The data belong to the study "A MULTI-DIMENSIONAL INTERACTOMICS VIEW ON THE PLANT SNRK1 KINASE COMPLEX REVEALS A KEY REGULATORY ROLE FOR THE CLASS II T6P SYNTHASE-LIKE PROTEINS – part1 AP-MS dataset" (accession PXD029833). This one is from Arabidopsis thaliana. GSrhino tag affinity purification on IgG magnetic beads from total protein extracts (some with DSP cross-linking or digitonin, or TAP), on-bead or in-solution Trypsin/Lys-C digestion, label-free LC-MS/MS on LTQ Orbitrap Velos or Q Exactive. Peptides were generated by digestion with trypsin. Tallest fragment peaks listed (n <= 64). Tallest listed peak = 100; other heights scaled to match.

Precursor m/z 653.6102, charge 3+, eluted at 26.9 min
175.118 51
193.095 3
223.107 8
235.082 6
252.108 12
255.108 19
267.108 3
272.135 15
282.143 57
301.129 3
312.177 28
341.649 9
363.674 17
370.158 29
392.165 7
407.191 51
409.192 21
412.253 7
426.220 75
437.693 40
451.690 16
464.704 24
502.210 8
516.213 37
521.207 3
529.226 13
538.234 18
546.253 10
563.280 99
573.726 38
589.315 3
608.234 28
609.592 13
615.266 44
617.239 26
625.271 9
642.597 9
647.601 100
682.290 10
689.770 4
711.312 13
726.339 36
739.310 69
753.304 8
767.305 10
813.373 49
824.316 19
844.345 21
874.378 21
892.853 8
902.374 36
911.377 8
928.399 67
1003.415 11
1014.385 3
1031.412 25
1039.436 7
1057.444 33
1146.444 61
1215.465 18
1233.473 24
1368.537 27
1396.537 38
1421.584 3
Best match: DRHESGGYEDSYHNHR, very high
Elemental formula: C80H111N29O30 | Precursor mass error: +1.8 ppm | Share of listed intensity explained: 93% | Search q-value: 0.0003 | Order not shown by the fragments: none
Peak identities:
175.118 → y1
312.177 → y2
426.220 → y3
563.280 → y4
282.143 → y4++
726.339 → y5
363.674 → y5++
813.373 → y6
407.191 → y6++
928.399 → y7
464.704 → y7++
1057.444 → y8
529.226 → y8++
1421.584 → y12
844.345 → y14++
615.266 → y15+++
272.135 → b2
409.192 → b3
538.234 → b4
625.271 → b5
682.290 → b6
341.649 → b6++
739.310 → b7
370.158 → b7++
902.374 → b8
451.690 → b8++
1031.412 → b9
516.213 → b9++
1146.444 → b10
573.726 → b10++
1233.473 → b11
617.239 → b11++
1396.537 → b12
767.305 → b13++
824.316 → b14++
892.853 → b15++
546.253 → y4-NH3
911.377 → y7-NH3
1039.436 → y8-H2O
255.108 → b2-NH3
392.165 → b3-NH3
521.207 → b4-NH3
608.234 → b5-NH3
1014.385 → b9-NH3
1215.465 → b11-H2O
689.770 → b12-H2O++
711.312 → a7
874.378 → a8
1003.415 → a9
1368.537 → a12
647.601 → parent-H2O+++
252.108 → HN internal
267.108 → HE internal
301.129 → YH internal